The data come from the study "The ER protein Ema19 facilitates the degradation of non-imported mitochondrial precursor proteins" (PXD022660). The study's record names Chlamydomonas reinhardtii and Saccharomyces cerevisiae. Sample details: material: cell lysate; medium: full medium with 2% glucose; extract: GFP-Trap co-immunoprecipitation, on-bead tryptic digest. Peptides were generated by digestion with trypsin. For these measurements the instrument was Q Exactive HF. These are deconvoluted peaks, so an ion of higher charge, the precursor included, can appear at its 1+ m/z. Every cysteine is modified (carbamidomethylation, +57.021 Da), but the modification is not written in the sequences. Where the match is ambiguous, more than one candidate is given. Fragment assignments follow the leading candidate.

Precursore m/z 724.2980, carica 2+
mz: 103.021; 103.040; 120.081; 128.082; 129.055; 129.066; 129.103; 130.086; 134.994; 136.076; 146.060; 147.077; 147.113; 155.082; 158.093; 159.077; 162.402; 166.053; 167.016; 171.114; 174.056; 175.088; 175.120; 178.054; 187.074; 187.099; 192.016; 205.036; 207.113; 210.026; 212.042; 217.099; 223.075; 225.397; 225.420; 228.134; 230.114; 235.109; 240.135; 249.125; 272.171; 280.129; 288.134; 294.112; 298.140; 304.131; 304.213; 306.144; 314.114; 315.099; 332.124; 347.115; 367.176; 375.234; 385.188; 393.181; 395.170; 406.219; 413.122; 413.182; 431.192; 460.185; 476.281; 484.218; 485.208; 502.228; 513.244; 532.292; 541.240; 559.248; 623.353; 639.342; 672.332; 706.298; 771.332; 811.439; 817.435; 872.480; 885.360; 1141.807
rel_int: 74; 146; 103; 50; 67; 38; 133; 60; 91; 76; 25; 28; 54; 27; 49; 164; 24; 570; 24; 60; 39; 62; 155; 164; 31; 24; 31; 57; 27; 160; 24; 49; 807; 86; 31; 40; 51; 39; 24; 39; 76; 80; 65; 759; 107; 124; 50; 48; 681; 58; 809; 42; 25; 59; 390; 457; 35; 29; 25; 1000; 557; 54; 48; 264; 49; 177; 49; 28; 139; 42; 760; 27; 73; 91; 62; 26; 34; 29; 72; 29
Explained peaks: y1 +R 175.120, b3 +QQQ 385.188, b4 +Q 513.244, b6 +EE 771.332, y1-17 158.093, b3-18 367.176
Proposed sequence: QQQQEEEEEDR
How sure: probable
Modifications: none | Chemical formula: C55H86N18O28 | Error: -3.1 ppm | Explained intensity: 6% | Bonds covered: 4 of 10 | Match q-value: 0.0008 | From protein: Uncharacterized protein (CHLRE_01g001150v5, A0A2K3E4P5) | Protein positions: 1107-1117 | Protein's organism: Chlamydomonas reinhardtii | Order taken from the database: E7-D10